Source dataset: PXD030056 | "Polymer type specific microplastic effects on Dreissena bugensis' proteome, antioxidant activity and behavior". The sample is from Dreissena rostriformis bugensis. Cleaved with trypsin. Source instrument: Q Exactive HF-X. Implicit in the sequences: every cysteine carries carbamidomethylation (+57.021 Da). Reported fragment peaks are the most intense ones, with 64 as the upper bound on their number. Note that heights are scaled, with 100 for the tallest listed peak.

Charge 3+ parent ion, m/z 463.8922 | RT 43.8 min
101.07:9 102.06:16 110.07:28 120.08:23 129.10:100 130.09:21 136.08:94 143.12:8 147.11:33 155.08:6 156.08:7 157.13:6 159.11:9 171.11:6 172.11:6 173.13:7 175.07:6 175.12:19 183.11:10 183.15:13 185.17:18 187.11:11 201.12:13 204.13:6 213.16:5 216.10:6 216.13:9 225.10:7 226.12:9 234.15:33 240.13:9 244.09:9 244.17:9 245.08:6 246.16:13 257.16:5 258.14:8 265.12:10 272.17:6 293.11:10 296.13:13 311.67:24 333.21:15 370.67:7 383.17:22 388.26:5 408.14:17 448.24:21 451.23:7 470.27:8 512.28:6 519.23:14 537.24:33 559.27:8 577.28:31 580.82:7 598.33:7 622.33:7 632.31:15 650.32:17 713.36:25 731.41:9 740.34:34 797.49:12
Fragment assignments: {"y1-18": 129.10, "Y immonium": 136.08, "y6": 740.34, "y1": 147.11, "y2": 234.15, "b6": 537.24, "y5": 577.28, "H immonium": 110.07, "b4": 383.17, "y1-17": 130.09, "y4": 448.24, "YED internal": 408.14, "b7": 650.32, "E immonium": 102.06, "b7-18": 632.31, "y3": 333.21, "b6-18": 519.23, "b3": 296.13, "VS internal": 187.11, "YE-28 internal": 265.12, "YE internal": 293.11, "y2-18": 216.13, "VS-28 internal": 159.11, "y5-18": 559.27, "GI-28 internal": 143.12, "HS internal": 225.10, "a7": 622.33, "y6^2": 370.67, "ED internal": 245.08, "GI internal": 171.11, "PG internal": 155.08}
Top candidate: TGHSPGIYEDVSK
Confidence in the match: firm, 99%
Not ruled out: none found
Mods: none; Molecular formula: C60H92N16O22; Theoretical neutral mass: 1388.6572 Da; Mass error: -1.8 ppm; Matched intensity: 67%; Bonds covered: 9 of 12; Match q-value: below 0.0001; Source protein: Peptidase S1 domain-containing protein (DPMN_090289, A0A9D4KYD1); Position in protein: 291-303; Observed mass: 1388.655 Da